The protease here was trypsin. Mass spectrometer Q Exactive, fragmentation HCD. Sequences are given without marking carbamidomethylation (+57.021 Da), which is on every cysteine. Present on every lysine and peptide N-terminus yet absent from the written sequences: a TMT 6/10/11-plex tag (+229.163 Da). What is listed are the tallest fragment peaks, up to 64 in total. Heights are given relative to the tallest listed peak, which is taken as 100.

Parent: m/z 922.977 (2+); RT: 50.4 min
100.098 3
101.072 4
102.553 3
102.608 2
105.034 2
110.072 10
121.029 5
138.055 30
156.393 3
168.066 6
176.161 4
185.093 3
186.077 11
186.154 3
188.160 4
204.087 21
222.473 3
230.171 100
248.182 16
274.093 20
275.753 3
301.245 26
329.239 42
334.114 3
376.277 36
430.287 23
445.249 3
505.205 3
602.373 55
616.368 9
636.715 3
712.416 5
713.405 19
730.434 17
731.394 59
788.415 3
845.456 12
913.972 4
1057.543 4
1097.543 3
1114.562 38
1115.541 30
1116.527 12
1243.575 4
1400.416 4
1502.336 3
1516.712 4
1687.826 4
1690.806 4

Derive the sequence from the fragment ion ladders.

Precursor at m/z 922.977 and 2+, hence neutral mass 1843.939 Da.

With water plus a proton (19.018) as the starting point, the y ladder from the C-terminus reads:
y1 376.277: +357.259 = K(+229.16)
y3 602.373: +226.096 = possibly E + P
y4 730.434: +128.061 = Q
y5 845.456: +115.022 = D
y7 1057.543: +212.087 = possibly D + P
y8 1114.562: +57.019 = G
y 1516.712: +402.150 = a gap (residues unknown)
From the final y ion to the whole peptide (MH+): 328.23 = V with the terminal +229.16

b ions in order from the N-terminus, measured from a proton (1.007):
b1 329.239: +328.232 = V with the terminal +229.16
b2 430.287: +101.048 = T
b3 616.368: +186.081 = W
b4 731.394: +115.026 = D
b5 788.415: +57.021 = G
b 1243.575: +455.160 = a gap (residues unknown)
From the last b ion to the whole peptide (MH+ - H2O): 583.36 = a gap (residues unknown)

So far the sequence reads VTWDG{212.087}DQ{226.096}K, with masses in place of the unread parts.

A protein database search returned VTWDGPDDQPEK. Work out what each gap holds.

The gap of 212.087 is PD, calculated 212.080.
The gap of 226.096 is PE, calculated 226.095.
The peptide's calculated mass is 1843.936 Da.

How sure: very high, 99%
Annotated peaks:
- 101.072: Imm-Q
- 230.171: intact tag
- 301.245: a1
- 329.239: b1
- 376.277: y1
- 430.287: b2
- 602.373: y3
- 616.368: b3
- 712.416: y4-H2O
- 713.405: y4-NH3
- 730.434: y4
- 731.394: b4
- 788.415: b5
- 845.456: y5
- 913.972: precursor-H2O++
- 1057.543: y7
- 1097.543: y8-NH3
- 1114.562: y8
- 1243.575: b9
- 1516.712: y11